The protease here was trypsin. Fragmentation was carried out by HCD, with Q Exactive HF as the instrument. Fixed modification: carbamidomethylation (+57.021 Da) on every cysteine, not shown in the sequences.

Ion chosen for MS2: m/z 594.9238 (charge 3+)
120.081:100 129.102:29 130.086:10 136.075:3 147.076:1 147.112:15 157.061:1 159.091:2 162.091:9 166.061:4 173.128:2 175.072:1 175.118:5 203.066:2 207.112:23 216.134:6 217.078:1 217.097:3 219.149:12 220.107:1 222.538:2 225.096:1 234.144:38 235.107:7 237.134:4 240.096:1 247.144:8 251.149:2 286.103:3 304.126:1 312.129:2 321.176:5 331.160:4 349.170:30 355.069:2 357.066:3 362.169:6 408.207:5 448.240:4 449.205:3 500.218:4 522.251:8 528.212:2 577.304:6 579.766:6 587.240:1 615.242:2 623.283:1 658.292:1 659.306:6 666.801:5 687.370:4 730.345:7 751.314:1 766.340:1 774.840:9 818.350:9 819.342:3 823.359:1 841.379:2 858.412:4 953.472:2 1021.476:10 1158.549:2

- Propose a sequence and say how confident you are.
    FSSESSHYQAHNSSSK (confidence 99%)

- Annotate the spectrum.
  120.081: F immonium; 234.144: y2; 129.102: y1-18; 207.112: a2; 147.112: y1; 130.086: y1-17; 1021.476: y9; 818.350: y15^2+; 774.840: y14^2+; 522.251: y5; 235.107: b2; 730.345: y7; 659.306: y6; 579.766: y10^2+; 216.134: y2-18; 408.207: y4; 321.176: y3; 666.801: y12^2+; 858.412: y8; 217.097: b2-18; 136.075: Y immonium; 841.379: y8-17; 312.129: internal SSH; 623.283: y11^2+; 304.126: b3-18; 175.072: internal SS; 147.076: internal SS-28; 225.096: internal SH; 157.061: internal SS-18; 658.292: y12-17^2+

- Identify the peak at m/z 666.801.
  Assignment for m/z 666.801: y12^2+, i.e. the last 12 residues (SSHYQAHNSSSK), charge 2+.